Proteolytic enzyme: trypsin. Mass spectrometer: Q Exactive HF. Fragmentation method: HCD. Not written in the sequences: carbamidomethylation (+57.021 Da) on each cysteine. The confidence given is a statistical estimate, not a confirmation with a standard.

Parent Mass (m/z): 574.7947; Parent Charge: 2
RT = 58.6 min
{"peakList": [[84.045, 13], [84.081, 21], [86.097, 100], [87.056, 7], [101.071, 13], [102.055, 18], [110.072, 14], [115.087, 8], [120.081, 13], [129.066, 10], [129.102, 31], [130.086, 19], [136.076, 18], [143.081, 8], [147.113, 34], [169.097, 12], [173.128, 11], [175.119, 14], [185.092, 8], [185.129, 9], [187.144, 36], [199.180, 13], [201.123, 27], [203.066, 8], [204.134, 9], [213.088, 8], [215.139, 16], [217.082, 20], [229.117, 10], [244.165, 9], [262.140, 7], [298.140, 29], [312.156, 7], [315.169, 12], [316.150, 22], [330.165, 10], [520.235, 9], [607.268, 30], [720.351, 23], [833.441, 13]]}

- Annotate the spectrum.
  147.11: y1+ +K | 262.14: y2+ +D | 520.24: y5+ +GSN | 607.27: y6+ +S | 720.35: y7+ +I | 833.44: y8+ +L | 203.07: b2+ +DS | 316.15: b3+ +I | 129.10: y1-H2O+ | 130.09: y1-NH3+ | 298.14: b3-H2O+ | 173.13: int SI-CO | 201.12: int SI | 84.08: immonium K-NH3 | 86.10: immonium L/I | 87.06: immonium N

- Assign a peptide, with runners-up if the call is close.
  1) DSILISGSNDK [confident]

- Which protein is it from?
  Cleavage stimulation factor 50 kDa subunit (cpf-1, Q19864, Caenorhabditis elegans), residues 182 to 192.

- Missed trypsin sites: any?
  None present.

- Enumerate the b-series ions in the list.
  b2 and b3.

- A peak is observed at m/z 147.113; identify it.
  Peak at m/z 147.113, assigned y1+: the last residue (K), charge 1+.